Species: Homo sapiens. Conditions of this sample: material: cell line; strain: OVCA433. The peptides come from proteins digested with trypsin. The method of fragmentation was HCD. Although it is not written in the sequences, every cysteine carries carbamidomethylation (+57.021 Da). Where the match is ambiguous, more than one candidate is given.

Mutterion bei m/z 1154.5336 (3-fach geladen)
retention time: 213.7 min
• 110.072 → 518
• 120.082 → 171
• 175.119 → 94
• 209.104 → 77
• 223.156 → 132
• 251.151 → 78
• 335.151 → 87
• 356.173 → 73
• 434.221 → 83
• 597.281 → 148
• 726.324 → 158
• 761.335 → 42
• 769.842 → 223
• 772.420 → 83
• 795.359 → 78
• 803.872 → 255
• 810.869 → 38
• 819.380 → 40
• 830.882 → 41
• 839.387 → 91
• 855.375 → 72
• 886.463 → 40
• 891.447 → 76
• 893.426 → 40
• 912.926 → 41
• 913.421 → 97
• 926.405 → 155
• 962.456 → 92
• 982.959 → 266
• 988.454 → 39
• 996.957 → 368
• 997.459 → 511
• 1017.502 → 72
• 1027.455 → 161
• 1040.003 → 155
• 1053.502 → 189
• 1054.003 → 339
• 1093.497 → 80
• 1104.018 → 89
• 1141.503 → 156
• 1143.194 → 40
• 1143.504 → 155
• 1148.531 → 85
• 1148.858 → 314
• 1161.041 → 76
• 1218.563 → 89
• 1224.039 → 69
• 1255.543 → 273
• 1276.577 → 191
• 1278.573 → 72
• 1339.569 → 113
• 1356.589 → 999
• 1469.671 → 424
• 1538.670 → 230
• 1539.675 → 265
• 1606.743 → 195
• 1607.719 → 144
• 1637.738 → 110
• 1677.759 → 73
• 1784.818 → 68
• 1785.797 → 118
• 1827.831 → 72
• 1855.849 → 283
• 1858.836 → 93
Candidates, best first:
1. IRVGQSMNMGSDFDVFAHITNNTAEEYVCR 99%
Calculated monoisotopic mass: 3460.5598 Da
Precursor error: +5.5 ppm
Share of listed intensity explained: 85%
Organism: Homo sapiens
Interpreted peaks: 175.119: y1, 335.151: y2, 434.221: y3, 597.281: y4, 726.324: y5, 855.375: y6, 926.405: y7, 1027.455: y8, 1141.503: y9, 1255.543: y10, 1356.589: y11, 1469.671: y12, 1606.743: y13, 803.872: y13++, 1677.759: y14, 839.387: y14++, 912.926: y15++, 962.456: y16++, 1093.497: y18++, 772.420: b7, 886.463: b8, 1017.502: b9, 1276.577: b12, 1538.670: b14, 769.842: b14++, 1637.738: b15, 819.380: b15++, 1784.818: b16, 1855.849: b17, 996.957: b18++, 1053.502: b19++, 1104.018: b20++, 1161.041: b21++, 1339.569: y11-NH3, 795.359: y13-NH3++, 830.882: y14-NH3++, 761.335: b14-NH3++, 810.869: b15-NH3++, 988.454: b18-NH3++, 1148.531: precursor-H2O+++, 1148.858: precursor-NH3+++, 209.104: int AH, 223.156: int HI-CO, 251.151: int HI, 356.173: int FAH, 110.072: immonium H, 120.082: immonium F, 997.459: b18++ M+1, 1054.003: b19++ M+1, 1539.675: b14 M+1